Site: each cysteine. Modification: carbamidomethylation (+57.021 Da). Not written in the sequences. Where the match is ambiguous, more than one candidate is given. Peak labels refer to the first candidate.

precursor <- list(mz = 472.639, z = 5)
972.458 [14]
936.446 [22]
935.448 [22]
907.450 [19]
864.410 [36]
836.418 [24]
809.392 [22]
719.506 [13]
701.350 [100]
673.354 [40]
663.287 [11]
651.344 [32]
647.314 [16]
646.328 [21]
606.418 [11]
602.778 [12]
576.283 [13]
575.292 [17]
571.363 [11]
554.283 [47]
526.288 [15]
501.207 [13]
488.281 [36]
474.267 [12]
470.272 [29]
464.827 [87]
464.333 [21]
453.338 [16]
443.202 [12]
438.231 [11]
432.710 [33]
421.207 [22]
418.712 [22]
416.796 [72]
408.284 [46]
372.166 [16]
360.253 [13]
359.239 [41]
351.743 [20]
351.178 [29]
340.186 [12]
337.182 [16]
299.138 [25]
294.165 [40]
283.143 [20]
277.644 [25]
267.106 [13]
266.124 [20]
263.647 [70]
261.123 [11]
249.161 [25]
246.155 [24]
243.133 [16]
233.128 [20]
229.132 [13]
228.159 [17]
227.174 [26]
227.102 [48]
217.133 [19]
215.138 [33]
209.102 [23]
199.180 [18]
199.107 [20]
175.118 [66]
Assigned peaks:
- 277.644: b4^2
- 294.165: b2
- 340.186: int PEL
- 351.178: b5^2
- 372.166: int YAH
- 421.207: y3-17
- 432.710: b6^2
- 438.231: y3
- 526.288: a4
- 554.283: b4
- 575.292: y4
- 646.328: y5
- 673.354: a5
- 701.350: b5
- 809.392: y6
- 836.418: a6
- 864.410: b6
- 907.450: a7
- 935.448: b7
- 936.446: b7 isotope
- 972.458: y7
Peptide call: RHPYFYAPELLYYAHQYK (confident)
Formula: C116H155N27O27 | Calculated monoisotopic mass: 2358.1586 Da | Intensity explained: 35% | Bond coverage: 10 of 17 | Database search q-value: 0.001 | Taxon: Vicugna pacos | Residues whose order the peaks leave open: R1-H2, P3-Y4, P8-L11, Q16-K18

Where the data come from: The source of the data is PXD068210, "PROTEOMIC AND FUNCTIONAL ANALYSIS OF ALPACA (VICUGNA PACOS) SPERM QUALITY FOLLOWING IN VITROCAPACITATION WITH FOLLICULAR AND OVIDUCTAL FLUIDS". The sample derives from Vicugna pacos. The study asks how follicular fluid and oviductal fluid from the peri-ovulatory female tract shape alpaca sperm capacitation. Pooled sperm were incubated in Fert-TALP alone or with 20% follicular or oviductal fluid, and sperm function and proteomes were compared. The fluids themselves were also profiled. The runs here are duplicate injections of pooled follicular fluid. Conditions of this sample: material: follicular fluid; time: preovulatory (7-9 mm follicles). For digestion, trypsin was used. For these measurements the instrument was Q Exactive and fragmentation was done by HCD.